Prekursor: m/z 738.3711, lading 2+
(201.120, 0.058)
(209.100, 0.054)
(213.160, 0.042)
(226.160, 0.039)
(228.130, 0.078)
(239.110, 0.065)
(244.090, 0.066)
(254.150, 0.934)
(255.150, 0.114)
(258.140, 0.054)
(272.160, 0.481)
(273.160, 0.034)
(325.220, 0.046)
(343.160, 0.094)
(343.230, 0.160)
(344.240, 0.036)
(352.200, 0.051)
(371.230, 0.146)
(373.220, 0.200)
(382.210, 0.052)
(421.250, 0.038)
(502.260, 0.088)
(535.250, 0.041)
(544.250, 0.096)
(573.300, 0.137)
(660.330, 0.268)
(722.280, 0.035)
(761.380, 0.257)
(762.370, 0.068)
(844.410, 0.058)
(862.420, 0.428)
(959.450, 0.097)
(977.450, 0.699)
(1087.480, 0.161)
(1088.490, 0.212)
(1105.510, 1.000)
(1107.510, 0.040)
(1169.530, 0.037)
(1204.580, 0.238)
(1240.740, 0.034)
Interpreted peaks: LV internal 213.160, QD internal 244.090, b3-H2O 254.150, y2-NH3 255.150, b3 272.160, VQD internal 343.160, b4 371.230, y3 373.220, y4 502.260, y10-H2O(2+) 544.250, y5 573.300, y6 660.330, y7 761.380, y8-H2O 844.410, y8 862.420, y9-H2O 959.450, y9 977.450, y10-H2O 1087.480, y10-NH3 1088.490, y10 1105.510, b12 1204.580
Match: ASLVQDTTSAETPR 0.99
Chemical formula: C60H102N18O25
Calculated mass: 1474.7264 Da
Mass error: +0.9 ppm
Cleavages seen: 10 of 13
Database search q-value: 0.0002
Observed mass: 1474.728 Da
Stretches of unproven order: A1-L3, P13-R14

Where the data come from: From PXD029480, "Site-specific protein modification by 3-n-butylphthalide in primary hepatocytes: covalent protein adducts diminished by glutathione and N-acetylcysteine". Species sampled: Rattus norvegicus. The digest was prepared with trypsin. Instrument of acquisition: Q Exactive HF-X.